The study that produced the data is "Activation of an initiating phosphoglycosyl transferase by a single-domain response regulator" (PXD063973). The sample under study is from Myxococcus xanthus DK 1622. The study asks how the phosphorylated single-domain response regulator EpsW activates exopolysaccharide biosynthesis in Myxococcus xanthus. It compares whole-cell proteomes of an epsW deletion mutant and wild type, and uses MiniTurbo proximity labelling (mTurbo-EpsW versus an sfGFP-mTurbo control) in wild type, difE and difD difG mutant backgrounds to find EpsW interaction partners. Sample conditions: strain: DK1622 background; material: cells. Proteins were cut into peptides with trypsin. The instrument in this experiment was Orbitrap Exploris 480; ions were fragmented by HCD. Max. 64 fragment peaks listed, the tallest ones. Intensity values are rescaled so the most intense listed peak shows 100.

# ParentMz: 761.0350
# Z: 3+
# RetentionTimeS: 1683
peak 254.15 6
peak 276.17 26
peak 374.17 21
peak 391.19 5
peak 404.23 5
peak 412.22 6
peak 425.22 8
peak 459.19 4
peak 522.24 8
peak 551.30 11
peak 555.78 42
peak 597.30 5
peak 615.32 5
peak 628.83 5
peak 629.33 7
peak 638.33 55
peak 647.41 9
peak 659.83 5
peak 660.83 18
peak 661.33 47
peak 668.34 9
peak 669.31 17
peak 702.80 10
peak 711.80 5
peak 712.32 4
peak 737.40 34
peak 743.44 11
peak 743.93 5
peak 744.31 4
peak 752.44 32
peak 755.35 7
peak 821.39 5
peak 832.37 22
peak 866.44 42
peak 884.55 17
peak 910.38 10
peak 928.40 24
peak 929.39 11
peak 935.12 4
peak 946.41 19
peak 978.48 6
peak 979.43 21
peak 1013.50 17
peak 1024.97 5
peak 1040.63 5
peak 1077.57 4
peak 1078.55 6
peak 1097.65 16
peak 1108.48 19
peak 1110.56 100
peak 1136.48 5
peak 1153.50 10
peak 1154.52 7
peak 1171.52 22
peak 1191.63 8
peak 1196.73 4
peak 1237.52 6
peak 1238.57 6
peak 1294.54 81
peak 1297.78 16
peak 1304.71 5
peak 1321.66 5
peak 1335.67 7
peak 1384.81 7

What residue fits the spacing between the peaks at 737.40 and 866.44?
The gap comes to 129.04. The residue that fits is glutamate (E), residue mass 129.04.

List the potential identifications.
GTLGTGQDSEPQPFEVSFQTR (confidence 90%)

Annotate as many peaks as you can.
254.15  b3-H2O
276.17  y2
374.17  internal PFE
404.23  y3
412.22  b5-H2O
551.30  y4
555.78  y9^2
597.30  b7-H2O
638.33  y5
659.83  y11-NH3^2
668.34  y11^2
712.32  b8-H2O
737.40  y6
866.44  y7
928.40  b10-H2O
929.39  b10-NH3
946.41  b10
1013.50  y8
1110.56  y9
1171.52  b12
1335.67  y11
Probably mixed in: HSTVGGVPLTELIAK, charge 2, m/z 761.44; its peaks: b4 425.22, y10 1040.63, b11 1078.55, y11 1097.65, b12 1191.63, y12 1196.73, y13 1297.78, y14 1384.81